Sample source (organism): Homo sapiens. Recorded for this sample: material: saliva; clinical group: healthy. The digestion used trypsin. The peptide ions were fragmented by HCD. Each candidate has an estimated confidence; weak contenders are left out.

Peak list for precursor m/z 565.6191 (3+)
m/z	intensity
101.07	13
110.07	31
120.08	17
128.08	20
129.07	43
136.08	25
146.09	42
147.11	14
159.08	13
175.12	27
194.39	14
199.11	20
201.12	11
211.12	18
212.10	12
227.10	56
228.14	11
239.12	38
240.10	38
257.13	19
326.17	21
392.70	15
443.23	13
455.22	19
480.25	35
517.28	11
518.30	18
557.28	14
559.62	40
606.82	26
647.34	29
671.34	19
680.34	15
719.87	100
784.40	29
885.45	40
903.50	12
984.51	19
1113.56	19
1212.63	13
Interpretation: QQPEVEVTHETLQ[Deamidated]R
Conf.: near certain
Modifications: deamidation on Q13 | Elemental formula: C71H115N21O27 | Error: +4.9 ppm | Source protein: Periplakin (PPL, O60437) | Residues: 869-882 | Neutral mass: 1693.835 Da | Residues whose order the peaks leave open: T11-Q13
Labelled peaks:
175.12: y1+
518.30: y4+
647.34: y5+
784.40: y6+
392.70: y6++
885.45: y7+
443.23: y7++
984.51: y8+
1113.56: y9+
557.28: y9++
1212.63: y10+
606.82: y10++
671.34: y11++
719.87: y12++
480.25: y12+++
257.13: b2+
239.12: b2-H2O+
240.10: b2-NH3+
101.07: a1+
559.62: prec-H2O+++
199.11: int(PE-CO)
201.12: int(VT)
227.10: int(PE)
326.17: int(PEV)
455.22: int(PEVE)
110.07: imm(H)